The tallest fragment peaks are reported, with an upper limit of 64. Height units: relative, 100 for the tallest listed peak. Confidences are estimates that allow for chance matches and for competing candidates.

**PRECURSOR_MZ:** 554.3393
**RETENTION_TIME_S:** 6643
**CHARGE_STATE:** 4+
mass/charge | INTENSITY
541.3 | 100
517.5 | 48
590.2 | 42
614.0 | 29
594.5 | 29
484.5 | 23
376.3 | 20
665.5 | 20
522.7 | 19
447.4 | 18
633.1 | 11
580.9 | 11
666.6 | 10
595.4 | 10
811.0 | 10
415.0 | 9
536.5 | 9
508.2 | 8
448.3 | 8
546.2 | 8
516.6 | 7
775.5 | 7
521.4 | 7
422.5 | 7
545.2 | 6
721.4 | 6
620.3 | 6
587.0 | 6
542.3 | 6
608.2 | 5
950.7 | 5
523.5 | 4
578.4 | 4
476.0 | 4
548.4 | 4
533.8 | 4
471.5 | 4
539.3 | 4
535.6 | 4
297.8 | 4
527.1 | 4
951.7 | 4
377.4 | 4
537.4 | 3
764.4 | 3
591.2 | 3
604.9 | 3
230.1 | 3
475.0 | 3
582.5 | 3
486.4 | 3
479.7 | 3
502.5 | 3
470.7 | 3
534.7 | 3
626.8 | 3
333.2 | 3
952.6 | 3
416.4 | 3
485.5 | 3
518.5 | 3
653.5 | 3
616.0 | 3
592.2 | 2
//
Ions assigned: y1 376.3; y2 447.4; y3 594.5; y4 665.5; y5 764.4; y6 950.7; b8 2+ 633.1; b9 3+ 484.5; b10 2+ 775.5; b10 3+ 517.5; b11 2+ 811.0; b11 3+ 541.3; b12 3+ 590.2; b13 3+ 614.0; y1 iso1 377.4; y3 iso1 595.4; y4 iso1 666.6
Peptide: [+229.1629]-ATGK[+229.1629]PHTLWVAFAK[+229.1629] - high, 99%
Calculated monoisotopic mass: 2213.3293 Da
Matched intensity: 63%
Backbone bonds with an ion: 6 of 13
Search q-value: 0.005
Protein match: Pre-mRNA-splicing factor SYF1 (XAB2, Q9HCS7)
Organism: Homo sapiens
Residues the ladder does not order: A1-L8

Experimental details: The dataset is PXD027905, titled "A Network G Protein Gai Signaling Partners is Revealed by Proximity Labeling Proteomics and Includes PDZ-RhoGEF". The sample material stems from Homo sapiens. Proteolysis: trypsin. Measured on Orbitrap Fusion (CID). Fragment masses are of low resolution, good to about 0.5 m/z.